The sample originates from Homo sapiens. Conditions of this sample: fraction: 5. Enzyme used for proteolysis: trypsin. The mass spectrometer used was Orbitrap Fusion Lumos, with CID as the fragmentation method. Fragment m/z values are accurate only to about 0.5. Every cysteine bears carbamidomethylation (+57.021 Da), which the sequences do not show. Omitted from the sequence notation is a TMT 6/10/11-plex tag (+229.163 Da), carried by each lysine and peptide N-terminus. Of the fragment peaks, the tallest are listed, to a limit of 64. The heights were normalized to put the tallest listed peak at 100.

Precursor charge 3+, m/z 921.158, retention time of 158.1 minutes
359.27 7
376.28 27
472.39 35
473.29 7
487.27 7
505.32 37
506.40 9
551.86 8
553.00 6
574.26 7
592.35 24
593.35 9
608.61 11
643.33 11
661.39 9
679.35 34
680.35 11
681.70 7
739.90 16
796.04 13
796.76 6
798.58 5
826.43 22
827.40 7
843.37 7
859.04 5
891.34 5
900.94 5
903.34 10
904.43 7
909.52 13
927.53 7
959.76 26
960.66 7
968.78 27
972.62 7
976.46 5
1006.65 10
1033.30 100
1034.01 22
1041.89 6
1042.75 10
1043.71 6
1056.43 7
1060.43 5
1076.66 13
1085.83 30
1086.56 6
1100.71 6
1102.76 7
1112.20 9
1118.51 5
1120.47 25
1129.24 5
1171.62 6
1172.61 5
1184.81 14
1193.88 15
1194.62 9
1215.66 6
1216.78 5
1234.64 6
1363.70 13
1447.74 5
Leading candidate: ELPPPPLELFDLDETFSSEK (0.99)
Modified residues: only the fixed ones | Molecular formula: C122[13C]8H199N23[15N]2O40 | Theoretical neutral mass: 2760.4515 Da | Explained intensity: 67% | Bond coverage: 12 of 19 | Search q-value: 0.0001 | Protein match: Intraflagellar transport protein 52 homolog (IFT52, Q9Y366) | Residues: 345-364 | Stretches of unproven order: E1-L2, P3-E8, F10-D11
Ion assignments: y_1 (376.28); b_2 (472.39); b_2 iso1 (473.29); y_2 (505.32); y_2 iso1 (506.40); y_3-H2O (574.26); y_3 (592.35); y_3 iso1 (593.35); y_9^2 (643.33); y_4-H2O (661.39); y_4 (679.35); y_4 iso1 (680.35); b_11^2 (739.90); b_12^2 (796.04); y_5 (826.43); y_5 iso1 (827.40); y_6 (927.53); b_15-H2O^2 (959.76); b_15^2 (968.78); b_16-H2O^2 (1033.30); y_7 (1056.43); b_17-H2O^2 (1076.66); b_17^2 (1085.83); b_8 (1102.76); b_18^2 (1129.24); y_8 (1171.62); y_8 iso1 (1172.61); b_19-H2O^2 (1184.81); b_19^2 (1193.88); b_9 (1215.66); b_9 iso1 (1216.78)